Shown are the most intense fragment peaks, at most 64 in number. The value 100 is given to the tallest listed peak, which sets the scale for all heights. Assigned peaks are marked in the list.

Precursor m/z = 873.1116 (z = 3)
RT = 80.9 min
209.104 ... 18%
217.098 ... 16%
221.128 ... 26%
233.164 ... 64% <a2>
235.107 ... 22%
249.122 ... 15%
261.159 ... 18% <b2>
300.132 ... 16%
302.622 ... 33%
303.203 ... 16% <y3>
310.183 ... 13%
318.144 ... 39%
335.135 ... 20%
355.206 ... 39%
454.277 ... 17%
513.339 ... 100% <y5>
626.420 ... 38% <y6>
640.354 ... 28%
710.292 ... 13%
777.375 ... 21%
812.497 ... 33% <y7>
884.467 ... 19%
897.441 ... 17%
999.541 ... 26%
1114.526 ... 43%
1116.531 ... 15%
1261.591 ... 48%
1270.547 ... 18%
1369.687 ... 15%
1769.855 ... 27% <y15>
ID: FLSTGDVKPEEDETAWWIPLGVK
Chance of being right: 90%
Formula: C122H181N27O37
Calculated monoisotopic mass: 2616.3112 Da
Precursor mass error: +0.7 ppm
Intensity explained: 35%
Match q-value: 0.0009
Source protein: Aminopeptidase (ASPBRDRAFT_45582, A0A1L9UCC8)
Protein positions: 588-610
Organism: Aspergillus brasiliensis
Residues whose order the peaks leave open: F1-L2, S3-K8, P9-W16, P19-L20, G21-K23

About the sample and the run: Derived from Aspergillus brasiliensis CBS 101740. Recorded for this sample: strain: CBS 101740; material: conidia; treatment: untreated control; dose: 0 J/cm2. The proteins underwent trypsin digestion. Spectrometer: Q Exactive HF.